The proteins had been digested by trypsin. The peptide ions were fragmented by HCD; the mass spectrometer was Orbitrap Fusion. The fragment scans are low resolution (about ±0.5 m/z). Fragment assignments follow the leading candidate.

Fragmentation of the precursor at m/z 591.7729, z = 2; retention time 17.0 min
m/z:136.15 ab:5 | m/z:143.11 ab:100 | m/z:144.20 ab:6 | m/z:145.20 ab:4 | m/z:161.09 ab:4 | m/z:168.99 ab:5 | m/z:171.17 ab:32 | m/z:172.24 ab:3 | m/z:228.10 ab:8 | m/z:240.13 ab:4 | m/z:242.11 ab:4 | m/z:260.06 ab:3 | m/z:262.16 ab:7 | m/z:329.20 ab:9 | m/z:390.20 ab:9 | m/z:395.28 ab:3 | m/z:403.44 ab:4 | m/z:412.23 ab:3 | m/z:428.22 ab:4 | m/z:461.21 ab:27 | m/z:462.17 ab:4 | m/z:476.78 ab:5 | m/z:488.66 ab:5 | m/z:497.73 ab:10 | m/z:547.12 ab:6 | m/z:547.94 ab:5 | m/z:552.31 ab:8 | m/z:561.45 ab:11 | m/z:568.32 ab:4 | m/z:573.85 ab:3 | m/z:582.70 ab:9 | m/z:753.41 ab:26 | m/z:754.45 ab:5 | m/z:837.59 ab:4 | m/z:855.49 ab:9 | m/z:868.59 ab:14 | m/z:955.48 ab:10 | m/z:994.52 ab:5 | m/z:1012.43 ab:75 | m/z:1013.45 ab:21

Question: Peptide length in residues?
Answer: A total of 11 residues.

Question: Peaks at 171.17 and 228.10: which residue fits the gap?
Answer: A residue mass of 57.02, that of glycine (G), matches the observed gap of 56.93.

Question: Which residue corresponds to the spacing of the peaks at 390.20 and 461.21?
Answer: Observed 71.01, residue mass 71.04, matched to alanine (A).

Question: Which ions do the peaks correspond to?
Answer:
a(2) 143.11
y(9) 1012.43
b(2) 171.17
y(4) 461.21
y(6) 753.41
y(9) isotope 1013.45
y(9)-H2O++ 497.73
y(8) 955.48
y(3) 390.20
prec-H2O++ 582.70
b(3) 228.10
y(2) 262.16
y(6) isotope 754.45
y(9)-H2O 994.52
imm. Y 136.15
y(4) isotope 462.17
b(5)-H2O 412.23

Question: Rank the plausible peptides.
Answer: AVGSDYEAQSR (confidence 99%)

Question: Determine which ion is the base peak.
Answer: The peak at m/z 143.11 belongs to a(2), i.e. the first 2 residues (AV), charge 1+, minus CO.

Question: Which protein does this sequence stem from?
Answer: Trigger factor (tig, A9W5F4), residues 283 to 293.

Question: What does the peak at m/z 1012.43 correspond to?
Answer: The peak at m/z 1012.43 is assigned to y(9), which represents the last 9 residues (GSDYEAQSR), charge 1+.